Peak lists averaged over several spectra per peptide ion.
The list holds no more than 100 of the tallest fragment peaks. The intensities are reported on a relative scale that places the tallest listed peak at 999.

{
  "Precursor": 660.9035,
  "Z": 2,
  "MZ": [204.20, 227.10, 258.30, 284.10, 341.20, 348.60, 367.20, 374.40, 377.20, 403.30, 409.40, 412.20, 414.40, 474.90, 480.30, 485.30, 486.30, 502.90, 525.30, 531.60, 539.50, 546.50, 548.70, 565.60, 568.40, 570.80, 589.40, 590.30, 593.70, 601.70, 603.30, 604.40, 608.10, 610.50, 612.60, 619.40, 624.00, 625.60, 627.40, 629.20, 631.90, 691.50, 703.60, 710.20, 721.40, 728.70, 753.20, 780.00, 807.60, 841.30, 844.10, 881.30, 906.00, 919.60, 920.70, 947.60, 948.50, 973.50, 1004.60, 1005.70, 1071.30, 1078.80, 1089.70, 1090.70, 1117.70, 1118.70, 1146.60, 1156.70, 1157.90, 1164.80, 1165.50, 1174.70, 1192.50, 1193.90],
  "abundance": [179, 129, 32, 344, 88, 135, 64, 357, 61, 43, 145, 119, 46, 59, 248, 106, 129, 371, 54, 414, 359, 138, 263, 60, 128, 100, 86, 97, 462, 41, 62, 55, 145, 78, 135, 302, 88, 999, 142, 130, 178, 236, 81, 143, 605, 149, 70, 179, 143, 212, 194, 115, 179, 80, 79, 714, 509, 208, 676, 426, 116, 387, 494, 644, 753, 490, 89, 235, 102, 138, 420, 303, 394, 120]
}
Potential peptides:
  RPILLAGPEGIGK, near certain, 99%
Modifications: none; Calculated monoisotopic mass: 1319.7925 Da; Backbone bonds with an ion: 8 of 12; From protein: Midasin (mdn1, O94248); Position in protein: 153-165; Stretches of unproven order: P2-I3, L5-G7, P8-E9
Ion assignments: 204.20 y2, 367.20 b3, 374.40 y4, 480.30 b4, 485.30 y5-H2O, 486.30 y5-NH3, 502.90 b10++, 525.30 y11-H2O++, 721.40 b7, 919.60 a9, 947.60 b9, 948.50 b9 isotope, 1004.60 b10, 1005.70 b10 isotope, 1117.70 b11, 1118.70 b11 isotope, 1156.70 b12-H2O, 1164.80 y12, 1174.70 b12

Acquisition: The sample originates from Schizosaccharomyces pombe. The spectra were recorded with CID fragmentation. Fragment m/z values are accurate only to about 0.5.